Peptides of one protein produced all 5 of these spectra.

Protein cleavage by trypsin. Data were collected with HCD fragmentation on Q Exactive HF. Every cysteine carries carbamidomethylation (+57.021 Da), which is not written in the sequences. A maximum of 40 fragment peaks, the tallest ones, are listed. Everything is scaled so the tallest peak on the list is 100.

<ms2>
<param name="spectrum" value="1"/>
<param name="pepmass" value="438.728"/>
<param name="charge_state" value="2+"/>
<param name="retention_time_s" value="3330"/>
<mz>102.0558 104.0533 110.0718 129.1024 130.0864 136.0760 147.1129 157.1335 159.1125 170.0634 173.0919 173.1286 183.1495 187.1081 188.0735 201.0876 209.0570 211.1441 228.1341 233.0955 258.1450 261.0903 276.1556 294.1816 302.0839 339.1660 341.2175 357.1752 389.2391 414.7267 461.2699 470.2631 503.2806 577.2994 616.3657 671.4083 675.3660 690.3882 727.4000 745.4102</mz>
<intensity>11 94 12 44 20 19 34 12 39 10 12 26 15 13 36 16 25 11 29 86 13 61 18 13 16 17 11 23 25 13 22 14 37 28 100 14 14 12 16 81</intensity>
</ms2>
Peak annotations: 147.1129 is y1+ +K, 276.1556 is y2+ +E, 389.2391 is y3+ +L, 503.2806 is y4+ +N, 616.3657 is y5+ +I, 745.4102 is y6+ +E, 261.0903 is b2+ +ME, 129.1024 is y1-H2O+, 130.0864 is y1-NH3+, 258.1450 is y2-H2O+, 727.4000 is y6-H2O+, 233.0955 is a2+, 228.1341 is int IN, 339.1660 is int EIN-H2O, 341.2175 is int INL, 357.1752 is int EIN, 470.2631 is int EINL, 102.0558 is imm E, 104.0533 is imm M
First choice: MEINLEK
Conf.: almost certain

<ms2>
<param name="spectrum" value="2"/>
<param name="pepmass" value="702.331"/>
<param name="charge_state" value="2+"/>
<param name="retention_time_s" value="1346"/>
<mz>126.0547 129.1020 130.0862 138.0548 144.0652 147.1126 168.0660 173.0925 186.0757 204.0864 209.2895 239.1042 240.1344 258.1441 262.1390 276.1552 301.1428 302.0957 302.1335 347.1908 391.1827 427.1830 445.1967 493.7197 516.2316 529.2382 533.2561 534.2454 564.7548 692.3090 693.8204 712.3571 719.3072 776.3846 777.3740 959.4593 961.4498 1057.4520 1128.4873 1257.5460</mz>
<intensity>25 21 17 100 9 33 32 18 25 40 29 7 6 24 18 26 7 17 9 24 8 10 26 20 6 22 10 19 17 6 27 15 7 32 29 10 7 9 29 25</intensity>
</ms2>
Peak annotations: 147.1126 is y1+ +K, 276.1552 is y2+ +E, 347.1908 is y3+ +A, 692.3090 is y6+ +CNA, 959.4593 is y9+ +PAV, 445.1967 is b3+ +CQR, 712.3571 is b6+ +PAV, 493.7197 is b8++ +CN, 1057.4520 is b9+ +A, 529.2382 is b9++, 1128.4873 is b10+ +A, 564.7548 is b10++, 1257.5460 is b11+ +E, 129.1020 is y1-H2O+, 130.0862 is y1-NH3+, 258.1441 is y2-H2O+, 427.1830 is b3-H2O+, 693.8204 is parent-NH3++
First choice: CQRPAVCNAAEK
Conf.: almost certain

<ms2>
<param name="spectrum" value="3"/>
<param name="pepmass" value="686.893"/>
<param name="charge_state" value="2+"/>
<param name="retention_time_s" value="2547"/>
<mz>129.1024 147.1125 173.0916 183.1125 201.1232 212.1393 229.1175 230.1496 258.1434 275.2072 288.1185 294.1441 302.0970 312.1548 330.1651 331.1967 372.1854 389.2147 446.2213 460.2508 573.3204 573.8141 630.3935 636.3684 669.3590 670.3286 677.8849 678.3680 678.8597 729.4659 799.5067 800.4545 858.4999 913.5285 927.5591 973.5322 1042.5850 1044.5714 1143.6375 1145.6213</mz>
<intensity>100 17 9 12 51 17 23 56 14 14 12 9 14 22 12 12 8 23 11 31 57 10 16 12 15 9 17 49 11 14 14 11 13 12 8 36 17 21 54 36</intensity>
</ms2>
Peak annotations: 147.1125 is y1+ +K, 389.2147 is y3+ +NQ, 460.2508 is y4+ +A, 799.5067 is y7+ +ILL, 927.5591 is y8+ +Q, 1042.5850 is y9+ +D, 1143.6375 is y10+ +T, 636.3684 is y11++ +K, 230.1496 is b2+ +TK, 331.1967 is b3+ +T, 446.2213 is b4+ +D, 800.4545 is b7+ +QIL, 913.5285 is b8+ +L, 129.1024 is y1-H2O+, 258.1434 is y2-NH3+, 372.1854 is y3-NH3+, 212.1393 is b2-H2O+, 669.3590 is b6-H2O+, 677.8849 is parent-H2O++
First choice: TKTDQILLANQK
Conf.: almost certain
Probable co-eluting peptide: EVTADEVNAAVKK, charge 2, m/z 687.37; its peaks: 229.1175 is b2+, 275.2072 is y2+, 330.1651 is b3+, 630.3935 is y6+, 858.4999 is y8+, 973.5322 is y9+, 1044.5714 is y10+, 1145.6213 is y11+

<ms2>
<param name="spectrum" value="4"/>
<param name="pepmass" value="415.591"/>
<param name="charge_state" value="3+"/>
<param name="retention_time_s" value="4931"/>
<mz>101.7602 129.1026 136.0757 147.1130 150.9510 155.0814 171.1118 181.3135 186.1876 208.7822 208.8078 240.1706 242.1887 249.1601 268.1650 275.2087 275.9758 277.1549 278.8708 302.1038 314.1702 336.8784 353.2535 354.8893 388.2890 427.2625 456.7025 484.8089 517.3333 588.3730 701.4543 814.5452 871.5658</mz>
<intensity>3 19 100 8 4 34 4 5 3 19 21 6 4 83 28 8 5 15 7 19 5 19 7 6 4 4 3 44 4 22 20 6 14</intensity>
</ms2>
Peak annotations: 147.1130 is y1+ +K, 275.2087 is y2+ +K, 388.2890 is y3+ +L, 517.3333 is y4+ +E, 588.3730 is y5+ +A, 701.4543 is y6+ +I, 814.5452 is y7+ +I, 871.5658 is y8+ +G, 484.8089 is y9++ +P, 277.1549 is b2+ +YL, 129.1026 is y1-H2O+, 249.1601 is a2+, 155.0814 is int PG, 171.1118 is int GI, 242.1887 is int LK, 268.1650 is int LPG, 314.1702 is int IAE, 136.0757 is imm Y
First choice: YLPGIIAELKK
Conf.: almost certain

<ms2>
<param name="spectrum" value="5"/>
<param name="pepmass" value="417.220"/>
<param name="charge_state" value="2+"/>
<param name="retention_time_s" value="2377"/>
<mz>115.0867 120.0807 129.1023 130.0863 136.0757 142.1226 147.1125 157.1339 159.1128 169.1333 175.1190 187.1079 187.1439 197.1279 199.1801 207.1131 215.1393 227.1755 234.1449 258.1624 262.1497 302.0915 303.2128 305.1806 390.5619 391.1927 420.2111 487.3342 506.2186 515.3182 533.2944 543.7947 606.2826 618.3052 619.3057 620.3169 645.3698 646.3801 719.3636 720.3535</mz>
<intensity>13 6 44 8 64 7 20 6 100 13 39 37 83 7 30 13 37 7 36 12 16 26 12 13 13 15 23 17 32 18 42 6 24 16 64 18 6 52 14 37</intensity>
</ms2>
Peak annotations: 175.1190 is y1+ +R, 262.1497 is y2+ +S, 391.1927 is y3+ +E, 506.2186 is y4+ +D, 619.3057 is y5+ +L, 720.3535 is y6+ +T, 215.1393 is b2+ +LT, 197.1279 is b2-H2O+, 187.1439 is a2+
First choice: LTLDESR
Conf.: almost certain

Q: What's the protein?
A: Gamma-glutamyl phosphate reductase (proA, A0A3S6QM17, Liquorilactobacillus hordei).

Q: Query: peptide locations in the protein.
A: MEINLEK (1-7), TKTDQILLANQK (40-51), LTLDESR (67-73), CQRPAVCNAAEK (248-259), YLPGIIAELKK (270-280).

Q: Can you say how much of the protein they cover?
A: 49 of 415 residues; coverage 12%.